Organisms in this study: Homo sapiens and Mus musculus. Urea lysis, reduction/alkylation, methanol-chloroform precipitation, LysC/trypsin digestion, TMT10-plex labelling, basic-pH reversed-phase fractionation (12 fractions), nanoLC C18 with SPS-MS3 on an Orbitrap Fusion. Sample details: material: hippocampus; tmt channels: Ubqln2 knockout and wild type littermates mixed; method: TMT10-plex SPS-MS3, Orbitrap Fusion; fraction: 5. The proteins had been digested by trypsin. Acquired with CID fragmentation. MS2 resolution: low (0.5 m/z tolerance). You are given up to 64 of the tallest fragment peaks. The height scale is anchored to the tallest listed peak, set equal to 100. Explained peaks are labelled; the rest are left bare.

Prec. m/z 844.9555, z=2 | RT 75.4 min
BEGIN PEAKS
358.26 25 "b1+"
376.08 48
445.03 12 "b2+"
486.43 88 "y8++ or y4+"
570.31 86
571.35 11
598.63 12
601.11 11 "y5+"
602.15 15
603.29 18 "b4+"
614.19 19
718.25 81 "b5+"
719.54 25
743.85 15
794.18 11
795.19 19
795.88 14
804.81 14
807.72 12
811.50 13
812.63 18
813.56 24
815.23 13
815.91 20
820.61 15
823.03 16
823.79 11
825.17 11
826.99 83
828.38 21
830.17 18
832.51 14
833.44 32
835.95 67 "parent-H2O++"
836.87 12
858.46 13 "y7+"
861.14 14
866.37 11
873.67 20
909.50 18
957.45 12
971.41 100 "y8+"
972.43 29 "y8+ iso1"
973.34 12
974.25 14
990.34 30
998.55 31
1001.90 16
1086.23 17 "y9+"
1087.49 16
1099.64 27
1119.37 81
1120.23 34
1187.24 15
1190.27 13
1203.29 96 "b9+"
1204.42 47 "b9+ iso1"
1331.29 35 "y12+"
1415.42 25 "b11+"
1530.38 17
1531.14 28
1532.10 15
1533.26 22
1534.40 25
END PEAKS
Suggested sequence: (+229.16)-QSGTDLQEDVIVR
Estimated confidence: near certain
Chemical formula: C68[13C]4H122N19[15N]O26
Precursor error: +1.2 ppm
Cleavages seen: 8 of 12
Species: Mus musculus
Precursor neutral mass: 1687.896 Da